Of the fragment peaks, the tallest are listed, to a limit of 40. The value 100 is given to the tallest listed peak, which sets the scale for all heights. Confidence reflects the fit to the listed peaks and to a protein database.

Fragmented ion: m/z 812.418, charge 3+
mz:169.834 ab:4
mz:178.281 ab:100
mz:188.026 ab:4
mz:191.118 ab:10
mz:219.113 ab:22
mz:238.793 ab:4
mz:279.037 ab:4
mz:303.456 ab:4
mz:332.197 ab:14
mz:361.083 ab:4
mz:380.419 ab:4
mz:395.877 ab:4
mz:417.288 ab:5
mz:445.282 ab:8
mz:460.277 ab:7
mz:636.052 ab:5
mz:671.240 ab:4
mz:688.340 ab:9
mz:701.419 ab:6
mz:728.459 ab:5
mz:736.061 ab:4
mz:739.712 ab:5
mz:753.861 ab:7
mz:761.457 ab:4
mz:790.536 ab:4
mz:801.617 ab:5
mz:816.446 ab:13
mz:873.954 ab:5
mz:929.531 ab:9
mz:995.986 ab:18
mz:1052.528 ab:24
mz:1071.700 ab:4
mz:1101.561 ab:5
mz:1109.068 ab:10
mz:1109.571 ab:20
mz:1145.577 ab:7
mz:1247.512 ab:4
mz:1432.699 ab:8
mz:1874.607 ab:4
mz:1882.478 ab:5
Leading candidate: FALIDESKVDQEMLDQIDVVK
ID confidence: 0.99
Competing matches: n/a
Mods: none | Calculated monoisotopic mass: 2434.2301 Da | Intensity explained: 51% | Backbone bonds with an ion: 10 of 20 | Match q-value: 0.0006 | Species: Bacillus subtilis | Precursor neutral mass: 2434.232 Da | Order taken from the database: F1-A2, D5-E6, S7-V9, D10-E12, Q16-I17, D18-K21
Identified fragments:
191.118  a2
219.113  b2
332.197  b3
417.288  a4
445.282  b4
460.277  y4
688.340  b12 2+
701.419  y6
739.712  y19 3+
753.861  b13 2+
816.446  y7
873.954  y15 2+
929.531  y8
995.986  y17 2+
1052.528  y18 2+
1109.068  y19 2+
1109.571  y19 2+ 13C
1432.699  y12

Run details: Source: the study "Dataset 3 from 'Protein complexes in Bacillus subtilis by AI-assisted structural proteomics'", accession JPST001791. The sample was obtained from Bacillus subtilis subsp. subtilis str. 168. Recorded for this sample: strain: 168; material: cells, soluble proteome; treatment: in-cell crosslinking with DSSO; extract: crosslinked peptides enriched by cation exchange and size exclusion chromatography. Digestion: trypsin. The measurements were made on Orbitrap Fusion Lumos.